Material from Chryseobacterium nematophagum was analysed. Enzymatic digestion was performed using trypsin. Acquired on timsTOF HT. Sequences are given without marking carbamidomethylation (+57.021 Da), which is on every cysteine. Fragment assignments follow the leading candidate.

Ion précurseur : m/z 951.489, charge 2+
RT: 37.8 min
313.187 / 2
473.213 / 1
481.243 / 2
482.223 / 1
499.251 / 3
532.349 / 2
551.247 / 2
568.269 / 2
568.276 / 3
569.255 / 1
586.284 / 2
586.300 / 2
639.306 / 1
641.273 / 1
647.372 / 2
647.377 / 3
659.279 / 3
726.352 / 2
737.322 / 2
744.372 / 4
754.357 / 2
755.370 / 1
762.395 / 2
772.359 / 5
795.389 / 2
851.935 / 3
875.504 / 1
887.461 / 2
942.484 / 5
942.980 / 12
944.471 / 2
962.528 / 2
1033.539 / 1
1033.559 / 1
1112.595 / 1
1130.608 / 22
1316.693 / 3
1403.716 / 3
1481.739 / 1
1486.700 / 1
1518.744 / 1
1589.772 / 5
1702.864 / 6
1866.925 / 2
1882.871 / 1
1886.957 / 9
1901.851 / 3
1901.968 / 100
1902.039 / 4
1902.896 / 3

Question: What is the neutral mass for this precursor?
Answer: It is 1900.963 Da, since (m/z − 1.00728) × 2 gives that value.

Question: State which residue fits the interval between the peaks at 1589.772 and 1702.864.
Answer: A gap of 113.092 fits leucine or isoleucine (L/I), residue mass 113.084.

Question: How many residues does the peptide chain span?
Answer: Residue count: 18.

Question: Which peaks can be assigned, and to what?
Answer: y5 (532.349), y6 +D (647.372), y7 +D (762.395), y9 +SI (962.528), y10 +A (1033.559), y11 +P (1130.608), y12 +W (1316.693), y13 +S (1403.716), y14 +D (1518.744), y15 +A (1589.772), y15^2 (795.389), y16 +I (1702.864), y16^2 (851.935), y17^2 +A (887.461), b3 +QAI (313.187), b5 +AD (499.251), b6 +S (586.284), b7 +W (772.359), y11-18 (1112.595), b5-18 (481.243), b5-17 (482.223), b6-18 (568.276), b6-17 (569.255), b7-18 (754.357), a7 (744.372), parent-18^2 (942.484), parent-17^2 (942.980), parent (1901.968)

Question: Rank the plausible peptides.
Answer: QAIADSWPASIDDSVAKK (99%)